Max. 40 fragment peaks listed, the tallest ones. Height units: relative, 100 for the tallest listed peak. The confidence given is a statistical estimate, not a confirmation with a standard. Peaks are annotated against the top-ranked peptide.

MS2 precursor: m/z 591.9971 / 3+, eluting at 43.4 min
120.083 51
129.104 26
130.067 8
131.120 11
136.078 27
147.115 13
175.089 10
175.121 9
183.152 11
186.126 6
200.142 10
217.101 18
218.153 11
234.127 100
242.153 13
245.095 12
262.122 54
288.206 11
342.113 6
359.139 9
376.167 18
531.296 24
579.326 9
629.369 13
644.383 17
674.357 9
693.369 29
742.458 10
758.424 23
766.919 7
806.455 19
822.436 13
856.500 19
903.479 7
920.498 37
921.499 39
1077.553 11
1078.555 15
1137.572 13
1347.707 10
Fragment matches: 136.078 = imm(Y), 175.121 = y1, 242.153 = b2, 288.206 = y2, 531.296 = y4, 644.383 = y5, 674.357 = y11++, 758.424 = y6, 766.919 = y13++, 822.436 = y14-NH3++, 903.479 = y7-H2O, 921.499 = y7, 1137.572 = y9, 1347.707 = y11
Possible sequences:
  IQGKPISEYNLNELR | near certain, 99%
Formula: C78H128N22O25
Calculated monoisotopic mass: 1772.9421 Da
Intensity explained: 29%
Bonds covered: 9 of 14
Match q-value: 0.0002
Protein match: ABC-type quaternary amine transporter (RAK27_00115, A0AAW9JN92)
Taxon: Carnobacterium maltaromaticum
Measured neutral mass: 1772.969 Da
Probable co-eluting peptide: NFNINTM(ox)LAK/2 at m/z 591.31, with 147.115 = y1, 218.153 = y2, 262.122 = b2, 376.167 = b3, 579.326 = y5, 693.369 = y6, 806.455 = y7, 920.498 = y8

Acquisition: Sample details: material: bacterial cells; medium: meat simulation medium; time: exponential growth phase. The proteins had been digested by trypsin. For these measurements the instrument was Q Exactive HF-X and fragmentation was done by HCD.